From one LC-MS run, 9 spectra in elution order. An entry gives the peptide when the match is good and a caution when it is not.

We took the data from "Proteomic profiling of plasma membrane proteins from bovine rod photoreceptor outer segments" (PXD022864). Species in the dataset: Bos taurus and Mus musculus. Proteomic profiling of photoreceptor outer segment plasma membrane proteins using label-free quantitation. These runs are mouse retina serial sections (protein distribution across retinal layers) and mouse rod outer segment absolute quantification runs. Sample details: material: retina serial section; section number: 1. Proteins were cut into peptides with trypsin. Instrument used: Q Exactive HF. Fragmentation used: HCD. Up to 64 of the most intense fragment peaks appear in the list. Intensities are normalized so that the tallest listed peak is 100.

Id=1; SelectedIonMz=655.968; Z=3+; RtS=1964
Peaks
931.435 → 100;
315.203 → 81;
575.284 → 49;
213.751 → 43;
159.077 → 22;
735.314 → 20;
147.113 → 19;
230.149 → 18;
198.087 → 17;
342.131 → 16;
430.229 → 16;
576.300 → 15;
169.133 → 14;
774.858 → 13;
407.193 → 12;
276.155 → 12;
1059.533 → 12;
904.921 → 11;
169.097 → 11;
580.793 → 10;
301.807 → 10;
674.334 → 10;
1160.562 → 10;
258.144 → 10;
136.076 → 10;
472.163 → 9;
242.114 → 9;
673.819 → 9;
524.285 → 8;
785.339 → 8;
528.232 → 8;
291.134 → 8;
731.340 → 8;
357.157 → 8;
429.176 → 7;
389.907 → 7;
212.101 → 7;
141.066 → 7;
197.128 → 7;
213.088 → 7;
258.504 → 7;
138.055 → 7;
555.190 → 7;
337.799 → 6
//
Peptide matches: {"ASGTTSN(deam)GETKPVC(cam)PAMEK": 0.90}
Elemental formula: C79H132N22O32S2; Residues the ladder does not order: A1-S2, G3-T5, G8-E9, P12-V13, P15-A16
Peaks accounted for:
b2-H2O: 141.07
y1: 147.11
b2: 159.08
internal PA: 169.10
internal PV-CO: 169.13
internal PV: 197.13
b3-H2O: 198.09
internal TK: 230.15
y2-H2O: 258.14
y2: 276.16
internal PVC(cam): 357.16
y3: 407.19
internal PAME: 429.18
y5: 575.28
y10++: 580.79
y12++: 673.82
y13++: 731.34
y6: 735.31
y14++: 774.86
y8: 931.44
y9: 1059.53
y10: 1160.56

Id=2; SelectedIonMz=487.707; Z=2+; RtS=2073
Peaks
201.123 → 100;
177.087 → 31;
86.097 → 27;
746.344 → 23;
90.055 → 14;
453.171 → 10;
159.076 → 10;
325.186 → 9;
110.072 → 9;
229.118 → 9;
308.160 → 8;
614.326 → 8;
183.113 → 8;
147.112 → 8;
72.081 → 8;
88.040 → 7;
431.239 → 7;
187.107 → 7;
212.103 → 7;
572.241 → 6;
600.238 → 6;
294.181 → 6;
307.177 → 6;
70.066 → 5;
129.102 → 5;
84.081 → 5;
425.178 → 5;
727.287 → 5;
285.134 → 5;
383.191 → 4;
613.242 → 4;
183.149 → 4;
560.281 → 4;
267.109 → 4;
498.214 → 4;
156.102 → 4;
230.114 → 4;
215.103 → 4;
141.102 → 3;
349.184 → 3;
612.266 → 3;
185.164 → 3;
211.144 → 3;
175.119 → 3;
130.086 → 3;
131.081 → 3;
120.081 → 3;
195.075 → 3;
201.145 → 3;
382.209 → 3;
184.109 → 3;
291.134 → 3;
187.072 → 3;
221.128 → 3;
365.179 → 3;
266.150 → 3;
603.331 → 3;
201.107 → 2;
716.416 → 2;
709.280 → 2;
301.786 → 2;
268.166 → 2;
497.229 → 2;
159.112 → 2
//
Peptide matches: {"NPLGDDDASA": 0.99}
Elemental formula: C38H59N11O19; Residues the ladder does not order: N1-P2
Peaks accounted for:
imm P: 70.07
imm L/I: 86.10
imm D: 88.04
y1: 90.06
y2-H2O: 159.08
y2: 177.09
a2: 184.11
b2-NH3: 195.08
b2: 212.10
y3-H2O: 230.11
internal PLG: 268.17
b3-H2O: 307.18
b3-NH3: 308.16
b3: 325.19
b4-NH3: 365.18
b4: 382.21
internal PLGD: 383.19
b5: 497.23
b6: 612.27
internal PLGDDD: 613.24
b7-H2O: 709.28
b7: 727.29

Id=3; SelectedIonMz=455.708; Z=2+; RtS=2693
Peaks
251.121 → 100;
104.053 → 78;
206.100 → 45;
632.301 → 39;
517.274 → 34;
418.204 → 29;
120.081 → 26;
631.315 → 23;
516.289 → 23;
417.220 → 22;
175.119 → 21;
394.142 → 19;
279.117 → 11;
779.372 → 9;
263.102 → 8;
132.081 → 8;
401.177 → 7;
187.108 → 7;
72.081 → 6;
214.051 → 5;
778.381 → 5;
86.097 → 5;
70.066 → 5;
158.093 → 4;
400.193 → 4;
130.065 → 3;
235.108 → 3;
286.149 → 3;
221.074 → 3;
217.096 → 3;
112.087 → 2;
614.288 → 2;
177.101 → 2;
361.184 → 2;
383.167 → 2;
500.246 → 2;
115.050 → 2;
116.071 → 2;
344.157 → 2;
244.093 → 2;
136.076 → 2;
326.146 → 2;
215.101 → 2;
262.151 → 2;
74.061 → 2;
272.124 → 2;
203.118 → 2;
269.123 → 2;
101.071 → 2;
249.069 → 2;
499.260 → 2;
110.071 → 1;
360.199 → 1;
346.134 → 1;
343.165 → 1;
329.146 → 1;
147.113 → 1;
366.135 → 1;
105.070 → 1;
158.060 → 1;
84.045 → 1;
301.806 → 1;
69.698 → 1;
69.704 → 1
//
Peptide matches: {"MFDVGGQ(deam)R": 0.95}
Elemental formula: C38H59N11O13S; Residues the ladder does not order: G6-Q7
Peaks accounted for:
imm V: 72.08
imm M: 104.05
imm R-NH3: 112.09
internal GG: 115.05
imm F: 120.08
y1-NH3: 158.09
y1: 175.12
internal DV-CO: 187.11
internal DV: 215.10
internal FD-CO: 235.11
internal GGQ(deam): 244.09
a2: 251.12
internal FD: 263.10
internal DVG: 272.12
b2: 279.12
y2-H2O: 286.15
internal DVGG: 329.15
internal VGGQ(deam): 343.17
y3-NH3: 344.16
y3: 361.18
b3: 394.14
y4-H2O: 400.19
y4-NH3: 401.18
y4: 418.20
y5-NH3: 500.25
y5: 517.27
y6-H2O: 614.29
y6: 632.30
y7: 779.37

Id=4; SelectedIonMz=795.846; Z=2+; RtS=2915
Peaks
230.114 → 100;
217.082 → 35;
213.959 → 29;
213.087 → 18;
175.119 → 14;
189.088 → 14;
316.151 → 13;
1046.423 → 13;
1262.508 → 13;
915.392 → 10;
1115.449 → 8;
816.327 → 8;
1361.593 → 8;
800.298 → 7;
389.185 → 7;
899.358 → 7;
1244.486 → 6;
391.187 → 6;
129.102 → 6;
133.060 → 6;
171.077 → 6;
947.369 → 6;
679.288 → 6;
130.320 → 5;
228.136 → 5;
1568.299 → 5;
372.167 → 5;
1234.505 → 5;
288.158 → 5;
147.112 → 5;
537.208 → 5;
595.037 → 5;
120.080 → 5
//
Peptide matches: {"SEVMNNSESHFVPN": 0.90}
Elemental formula: C66H99N19O25S; Residues the ladder does not order: S1-E2, M4-H10
Peaks accounted for:
imm F: 120.08
y1: 133.06
a2: 189.09
y2-NH3: 213.09
b2: 217.08
y2: 230.11
a3: 288.16
b3: 316.15
internal SHF: 372.17
y12-NH3++: 679.29
b10: 1115.45
b11-H2O: 1244.49
b11: 1262.51
b12: 1361.59

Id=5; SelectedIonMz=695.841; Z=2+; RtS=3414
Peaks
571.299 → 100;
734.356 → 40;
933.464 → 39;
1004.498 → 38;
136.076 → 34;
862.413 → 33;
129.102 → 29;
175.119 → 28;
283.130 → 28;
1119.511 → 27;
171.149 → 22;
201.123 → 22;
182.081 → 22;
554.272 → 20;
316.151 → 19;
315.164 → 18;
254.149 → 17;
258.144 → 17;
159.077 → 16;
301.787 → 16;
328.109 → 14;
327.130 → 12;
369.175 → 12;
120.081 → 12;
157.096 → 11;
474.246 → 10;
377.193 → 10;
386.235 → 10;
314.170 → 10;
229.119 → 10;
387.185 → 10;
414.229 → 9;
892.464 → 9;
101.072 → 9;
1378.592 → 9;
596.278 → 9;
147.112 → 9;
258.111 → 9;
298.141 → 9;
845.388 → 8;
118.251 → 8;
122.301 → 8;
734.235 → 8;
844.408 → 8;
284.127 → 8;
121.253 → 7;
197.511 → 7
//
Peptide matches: {"ASLDAAQYPPW(ox)R": 0.70}
Peaks accounted for:
imm Q: 101.07
imm Y: 136.08
b2: 159.08
y1: 175.12
internal SL: 201.12
internal LD: 229.12
b3-H2O: 254.15
internal DAA: 258.11
internal SLD-H2O: 298.14
internal SLD: 316.15
b4-H2O: 369.18
y2: 377.19
b4: 387.19
y3: 474.25
y4-NH3: 554.27
y4: 571.30
y5: 734.36
y6-NH3: 845.39
y6: 862.41
y7: 933.46
y8: 1004.50
y9: 1119.51

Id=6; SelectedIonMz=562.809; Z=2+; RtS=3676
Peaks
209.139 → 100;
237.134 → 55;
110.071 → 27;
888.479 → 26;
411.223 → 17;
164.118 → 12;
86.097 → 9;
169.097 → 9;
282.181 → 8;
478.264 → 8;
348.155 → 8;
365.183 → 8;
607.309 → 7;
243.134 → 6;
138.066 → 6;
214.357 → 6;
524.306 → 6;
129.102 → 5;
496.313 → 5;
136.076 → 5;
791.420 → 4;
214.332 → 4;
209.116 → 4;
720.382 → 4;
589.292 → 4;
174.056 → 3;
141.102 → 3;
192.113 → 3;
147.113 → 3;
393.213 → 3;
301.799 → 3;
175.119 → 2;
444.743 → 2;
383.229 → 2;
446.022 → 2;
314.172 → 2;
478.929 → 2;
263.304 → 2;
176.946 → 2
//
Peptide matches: {"HVPALELW(diox)K": 0.90}
Elemental formula: C53H81N13O14; Residues the ladder does not order: H1-V2
Peaks accounted for:
imm L/I: 86.10
imm H: 110.07
y1-H2O: 129.10
internal PA-CO: 141.10
y1: 147.11
internal PA: 169.10
a2: 209.14
b2: 237.13
internal LE: 243.13
internal PAL: 282.18
internal ALE: 314.17
y2-NH3: 348.16
y2: 365.18
internal PALE: 411.22
y7++: 444.74
y3: 478.26
internal PALEL: 524.31
y4-H2O: 589.29
y4: 607.31
y5: 720.38
y6: 791.42
y7: 888.48

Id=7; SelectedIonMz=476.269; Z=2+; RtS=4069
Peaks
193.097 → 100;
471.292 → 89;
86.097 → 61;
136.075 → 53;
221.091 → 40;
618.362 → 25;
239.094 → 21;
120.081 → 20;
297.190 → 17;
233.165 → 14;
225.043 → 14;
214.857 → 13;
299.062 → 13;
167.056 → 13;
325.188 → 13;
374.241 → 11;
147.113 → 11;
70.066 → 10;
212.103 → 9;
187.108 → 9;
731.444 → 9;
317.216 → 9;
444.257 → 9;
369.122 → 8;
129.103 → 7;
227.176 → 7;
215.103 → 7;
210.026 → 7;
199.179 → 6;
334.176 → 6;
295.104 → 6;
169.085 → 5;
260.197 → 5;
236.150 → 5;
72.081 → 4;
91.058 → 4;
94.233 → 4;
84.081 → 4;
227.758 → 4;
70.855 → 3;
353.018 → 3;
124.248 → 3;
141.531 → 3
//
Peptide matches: {"GYLFPGGLK": 0.99}
Elemental formula: C47H70N10O11; Residues the ladder does not order: G1-Y2
Peaks accounted for:
imm P: 70.07
imm K-NH3: 84.08
imm L/I: 86.10
imm F: 120.08
y1-H2O: 129.10
imm Y: 136.08
y1: 147.11
a2: 193.10
internal PGG: 212.10
b2: 221.09
y5++: 236.15
y2: 260.20
y3: 317.22
internal PGGL: 325.19
b3: 334.18
y4: 374.24
y5: 471.29
y6: 618.36
y7: 731.44

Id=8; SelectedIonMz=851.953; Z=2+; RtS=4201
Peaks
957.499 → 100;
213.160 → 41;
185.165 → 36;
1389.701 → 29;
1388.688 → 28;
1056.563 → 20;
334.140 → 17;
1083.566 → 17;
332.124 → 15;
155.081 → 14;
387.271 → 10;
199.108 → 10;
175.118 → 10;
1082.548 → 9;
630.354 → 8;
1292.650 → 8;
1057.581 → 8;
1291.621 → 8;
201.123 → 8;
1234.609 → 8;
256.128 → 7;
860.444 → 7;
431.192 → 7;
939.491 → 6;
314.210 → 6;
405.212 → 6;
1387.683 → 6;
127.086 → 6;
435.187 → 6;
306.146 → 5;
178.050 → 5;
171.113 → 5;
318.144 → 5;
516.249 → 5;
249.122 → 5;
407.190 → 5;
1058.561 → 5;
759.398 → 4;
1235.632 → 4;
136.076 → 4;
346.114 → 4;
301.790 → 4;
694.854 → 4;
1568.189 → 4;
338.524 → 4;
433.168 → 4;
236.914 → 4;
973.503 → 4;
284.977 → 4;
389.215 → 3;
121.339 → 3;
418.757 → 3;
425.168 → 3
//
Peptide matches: {"LVTP(ox)GYVPTEQDVLR": 0.30}
Peaks accounted for:
imm Y: 136.08
internal PT-CO: 171.11
y1: 175.12
a2: 185.17
internal PT: 199.11
internal VT: 201.12
b2: 213.16
b3: 314.21
internal P(ox)GY: 334.14
y3: 387.27
internal TP(ox)GY: 435.19
y5: 630.35
y6: 759.40
y7: 860.44
y8-H2O: 939.49
y8: 957.50
y9: 1056.56
y12: 1389.70

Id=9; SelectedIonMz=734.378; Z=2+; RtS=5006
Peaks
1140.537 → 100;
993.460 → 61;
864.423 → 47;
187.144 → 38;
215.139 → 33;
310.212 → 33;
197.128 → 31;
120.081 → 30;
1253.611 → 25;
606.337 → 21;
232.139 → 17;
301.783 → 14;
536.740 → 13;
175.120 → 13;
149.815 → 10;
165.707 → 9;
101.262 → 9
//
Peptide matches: {"LTIFEQ(deam)ENFLGR": 0.95}
Elemental formula: C67H102N16O21; Residues the ladder does not order: L1-T2, Q6-E7, N8-L10
Peaks accounted for:
imm F: 120.08
y1: 175.12
a2: 187.14
b2-H2O: 197.13
b2: 215.14
y2: 232.14
b3-H2O: 310.21
y5: 606.34
y7: 864.42
y8: 993.46
y9: 1140.54
y10: 1253.61